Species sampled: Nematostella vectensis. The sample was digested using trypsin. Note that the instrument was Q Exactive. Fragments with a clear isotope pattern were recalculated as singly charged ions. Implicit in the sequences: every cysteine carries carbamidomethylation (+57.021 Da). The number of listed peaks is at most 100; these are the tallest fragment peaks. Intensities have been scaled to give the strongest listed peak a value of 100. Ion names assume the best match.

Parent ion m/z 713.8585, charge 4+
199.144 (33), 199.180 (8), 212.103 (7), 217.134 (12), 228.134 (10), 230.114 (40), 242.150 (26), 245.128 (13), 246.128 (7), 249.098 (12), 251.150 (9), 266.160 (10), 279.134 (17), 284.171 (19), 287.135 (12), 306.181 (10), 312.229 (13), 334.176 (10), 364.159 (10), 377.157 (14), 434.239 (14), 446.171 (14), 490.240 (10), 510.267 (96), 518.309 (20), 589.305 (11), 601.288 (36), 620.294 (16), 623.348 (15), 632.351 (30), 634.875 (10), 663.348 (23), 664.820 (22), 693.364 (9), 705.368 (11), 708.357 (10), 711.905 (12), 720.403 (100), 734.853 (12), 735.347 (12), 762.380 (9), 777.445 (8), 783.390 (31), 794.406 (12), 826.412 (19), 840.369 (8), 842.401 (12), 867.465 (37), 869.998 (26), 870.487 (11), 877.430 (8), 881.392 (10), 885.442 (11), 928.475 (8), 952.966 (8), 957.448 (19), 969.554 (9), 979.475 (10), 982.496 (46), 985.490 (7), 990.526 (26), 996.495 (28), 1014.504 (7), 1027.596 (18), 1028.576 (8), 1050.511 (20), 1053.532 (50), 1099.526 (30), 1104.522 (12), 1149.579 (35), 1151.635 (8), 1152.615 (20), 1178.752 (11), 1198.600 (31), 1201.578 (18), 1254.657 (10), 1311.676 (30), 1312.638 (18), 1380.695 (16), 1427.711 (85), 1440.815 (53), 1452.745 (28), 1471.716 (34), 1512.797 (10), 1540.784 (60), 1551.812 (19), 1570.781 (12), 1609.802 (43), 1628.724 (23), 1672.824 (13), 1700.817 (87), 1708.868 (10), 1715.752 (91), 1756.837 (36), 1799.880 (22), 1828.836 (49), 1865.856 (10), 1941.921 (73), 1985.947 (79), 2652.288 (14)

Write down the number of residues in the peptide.
Length: 26 residues.

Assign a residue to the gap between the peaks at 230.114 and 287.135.
Observed 57.021, residue mass 57.021, matched to glycine (G).

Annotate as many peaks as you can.
212.103 b2-H2O, 228.134 int(GGI), 230.114 b2, 266.160 y2-H2O, 284.171 y2, 287.135 b3, 364.159 int(PEH), 434.239 y7^2, 446.171 int(CVAD), 510.267 y4, 623.348 y5, 664.820 b13^2, 720.403 y6, 762.380 b15-NH3^2, 842.401 b16-NH3^2, 867.465 y7, 982.496 y8, 1053.532 y9, 1152.615 y10, 1312.638 y11, 1427.711 b14, 1512.797 a15, 1540.784 b15, 1672.824 a16, 1700.817 b16, 1799.880 b17, 1985.947 b19

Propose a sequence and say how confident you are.
TQGPGGIHQSHLDVLCVADFPLPEHK
ID confidence: 99%